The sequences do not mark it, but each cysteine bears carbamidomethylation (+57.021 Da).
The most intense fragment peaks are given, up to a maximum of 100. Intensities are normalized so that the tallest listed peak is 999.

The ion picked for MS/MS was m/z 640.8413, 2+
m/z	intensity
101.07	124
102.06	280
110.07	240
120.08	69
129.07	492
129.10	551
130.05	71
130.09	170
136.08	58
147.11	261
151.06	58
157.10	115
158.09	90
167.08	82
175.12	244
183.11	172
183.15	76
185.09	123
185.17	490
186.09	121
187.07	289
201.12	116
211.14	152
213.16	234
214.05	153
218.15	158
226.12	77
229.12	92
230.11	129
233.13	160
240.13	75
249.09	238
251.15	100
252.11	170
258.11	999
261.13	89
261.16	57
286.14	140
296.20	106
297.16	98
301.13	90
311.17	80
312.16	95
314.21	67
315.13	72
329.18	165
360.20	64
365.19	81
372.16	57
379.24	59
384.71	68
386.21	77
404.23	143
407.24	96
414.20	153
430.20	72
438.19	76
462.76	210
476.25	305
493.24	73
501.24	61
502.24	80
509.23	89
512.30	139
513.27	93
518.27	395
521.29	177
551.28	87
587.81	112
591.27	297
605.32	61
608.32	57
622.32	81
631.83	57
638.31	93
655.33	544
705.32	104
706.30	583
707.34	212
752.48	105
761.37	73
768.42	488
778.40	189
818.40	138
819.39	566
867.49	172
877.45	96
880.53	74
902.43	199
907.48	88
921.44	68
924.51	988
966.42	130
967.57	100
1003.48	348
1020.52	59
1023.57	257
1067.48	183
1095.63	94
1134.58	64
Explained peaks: 101.07 a2 | 102.06 immonium E | 110.07 immonium H | 129.07 b2 | 129.10 y1-H2O | 130.09 y1-NH3 | 147.11 y1 | 201.12 y2-NH3 | 218.15 y2 | 230.11 a3 | 258.11 b3 | 286.14 internal GEV | 365.19 internal IHN | 384.71 y6++ | 386.21 a5 | 404.23 y3 | 407.24 internal GVIH | 414.20 b5 | 438.19 internal HNW | 462.76 y8++ | 501.24 y4-NH3 | 509.23 internal HNWA | 512.30 y9++ | 513.27 b6 | 518.27 y4 | 551.28 internal IHNW | 605.32 y11++ | 631.83 precursor-H2O++ | 638.31 y5-NH3 | 655.33 y5 | 768.42 y6 | 867.49 y7 | 877.45 b9 | 907.48 y8-NH3 | 924.51 y8 | 1023.57 y9 | 1134.58 b11
Best candidate: AGEVGVIHNWAK
Estimated probability: 0.99
Chemical formula: C58H89N17O16 | Theoretical neutral mass: 1279.6673 Da | Mass error: +0.6 ppm | Bond coverage: 11 of 11 | From protein: DUF8201 domain-containing protein (HCBAA847_1936, A0AAI8MPN5) | Position in protein: 372-383 | Precursor neutral mass: 1279.668 Da | Residues whose order the peaks leave open: none

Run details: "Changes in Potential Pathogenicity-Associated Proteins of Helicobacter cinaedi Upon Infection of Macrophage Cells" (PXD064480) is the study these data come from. Source species: Helicobacter cinaedi CCUG 18818 = ATCC BAA-847. Sample conditions: strain: ATCC BAA-847. enzyme=trypsin. Source instrument: Q Exactive HF.